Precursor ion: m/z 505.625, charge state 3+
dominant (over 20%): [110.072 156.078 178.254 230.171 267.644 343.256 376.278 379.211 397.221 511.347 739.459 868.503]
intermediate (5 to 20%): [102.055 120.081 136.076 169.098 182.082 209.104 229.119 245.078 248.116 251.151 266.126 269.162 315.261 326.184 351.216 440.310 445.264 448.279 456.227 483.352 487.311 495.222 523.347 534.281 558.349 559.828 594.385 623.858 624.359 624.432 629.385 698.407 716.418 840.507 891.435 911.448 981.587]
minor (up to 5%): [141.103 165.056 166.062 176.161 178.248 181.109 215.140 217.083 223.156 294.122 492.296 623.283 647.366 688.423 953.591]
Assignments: 102.055 is imm E; 110.072 is imm H; 141.103 is int. PA-CO; 156.078 is y1; 169.098 is int. PA; 181.109 is int. HA-CO; 209.104 is int. HA; 217.083 is int. DE-CO; 229.119 is int. LD; 230.171 is cleaved tag; 245.078 is int. DE; 251.151 is y2-H2O; 266.126 is int. HAG; 267.644 is y5²⁺; 269.162 is y2; 315.261 is a1; 326.184 is y3; 343.256 is b1; 379.211 is y4-H2O; 397.221 is y4; 440.310 is b2; 483.352 is a3; 495.222 is int. DEIH; 511.347 is b3; 534.281 is y5; 559.828 is b8²⁺; 623.858 is b10²⁺; 624.359 is b10²⁺ isotope; 624.432 is b4; 647.366 is y6; 739.459 is b5; 840.507 is a6; 868.503 is b6; 891.435 is y8; 953.591 is a7; 981.587 is b7
Best hit: (+229.16)-LPALDEIHAGLH (confidence 99%)
Formula: C66[13C]4H112N17[15N]O19 | Intensity explained: 76% | Cleavages seen: 11 of 11 | From protein: Dinitrogenase iron-molybdenum cofactor biosynthesis protein (Dhaf_1982, B8FRA7) | Residues: 106-117 | Species: Desulfitobacterium hafniense | Precursor neutral mass: 1513.853 Da | Residues whose order the peaks leave open: none

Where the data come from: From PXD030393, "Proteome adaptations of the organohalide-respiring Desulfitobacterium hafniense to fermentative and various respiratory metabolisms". organism=Desulfitobacterium hafniense DCB-2. Digestion was done with trypsin. Instrument: Orbitrap Fusion Lumos; fragmentation: HCD.